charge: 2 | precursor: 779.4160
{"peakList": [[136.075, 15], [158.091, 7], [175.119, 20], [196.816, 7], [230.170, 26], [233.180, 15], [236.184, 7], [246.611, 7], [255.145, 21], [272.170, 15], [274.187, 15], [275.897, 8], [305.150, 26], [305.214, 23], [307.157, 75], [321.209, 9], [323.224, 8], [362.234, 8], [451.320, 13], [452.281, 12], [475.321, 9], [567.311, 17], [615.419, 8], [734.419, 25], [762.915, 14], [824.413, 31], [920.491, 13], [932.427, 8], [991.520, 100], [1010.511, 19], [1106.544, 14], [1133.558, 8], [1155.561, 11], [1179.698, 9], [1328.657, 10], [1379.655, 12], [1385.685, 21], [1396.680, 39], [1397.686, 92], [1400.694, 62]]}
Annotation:
136.075	imm. Y
158.091	y(1)-NH3
175.119	y(1)
255.145	y(2)-NH3
272.170	y(2)
305.214	tag ion
452.281	b(1)
567.311	b(2)
734.419	y(6)
824.413	b(5)
920.491	y(8)
991.520	y(9)
1010.511	b(7)
1106.544	y(10)
1155.561	b(8)-H2O
Peptide: [TMTpro]-FDAGEVSYLPR - firm
Modifications: a TMTpro tag on the N-terminus | Error: +1.0 ppm | Intensity explained: 40% | Cleavages seen: 7 of 10 | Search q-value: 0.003 | Protein's organism: Mus musculus | Observed mass: 1556.817 Da | Residues whose order the peaks leave open: G4-E5, V6-S7, Y8-L9

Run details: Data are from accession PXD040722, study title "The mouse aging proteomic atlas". The specimen is from Mus musculus. Sample details: strain: C57BL/6J; genotype: wild type; mixed in run: ages 6, 15, 24 and 30 months. enzyme=trypsin. Instrument = Orbitrap Fusion Lumos.